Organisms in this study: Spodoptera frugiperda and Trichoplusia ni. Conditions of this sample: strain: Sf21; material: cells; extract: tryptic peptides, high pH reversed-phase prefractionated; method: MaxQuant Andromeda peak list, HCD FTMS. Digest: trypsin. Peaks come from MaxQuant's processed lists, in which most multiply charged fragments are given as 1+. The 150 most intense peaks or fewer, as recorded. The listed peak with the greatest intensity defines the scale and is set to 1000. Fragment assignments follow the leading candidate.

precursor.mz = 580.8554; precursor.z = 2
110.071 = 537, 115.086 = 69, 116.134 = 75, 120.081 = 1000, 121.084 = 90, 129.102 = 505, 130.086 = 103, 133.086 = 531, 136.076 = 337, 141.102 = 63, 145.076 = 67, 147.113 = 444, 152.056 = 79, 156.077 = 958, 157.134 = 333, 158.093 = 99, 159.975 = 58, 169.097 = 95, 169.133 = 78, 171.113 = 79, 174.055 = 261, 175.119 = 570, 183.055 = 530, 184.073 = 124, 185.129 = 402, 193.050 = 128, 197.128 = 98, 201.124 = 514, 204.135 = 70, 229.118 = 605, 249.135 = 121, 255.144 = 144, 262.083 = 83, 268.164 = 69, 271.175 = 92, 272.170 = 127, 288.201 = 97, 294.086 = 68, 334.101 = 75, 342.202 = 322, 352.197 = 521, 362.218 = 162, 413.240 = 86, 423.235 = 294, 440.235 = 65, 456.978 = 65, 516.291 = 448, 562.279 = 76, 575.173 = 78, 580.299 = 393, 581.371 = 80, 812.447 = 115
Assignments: 156.077 y(1), 229.118 b(2), 110.071 H immonium, 352.197 y(3), 201.124 a(2), 342.202 b(3), 423.235 y(4), 255.144 y(2), 413.240 b(4), 268.164 internal VAP
Proposed peptides: {"DLLALLVAPVH": "99%"}
PTMs: none | Monoisotopic mass: 1159.6965 Da | Precursor mass error: -0.2 ppm | Matched intensity: 32% | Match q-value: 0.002 | Protein: Cullin-associated NEDD8-dissociated protein 1 (LOC118274220, A0A2H1WDM1) | Order not shown by the fragments: D1-L2, L5-V7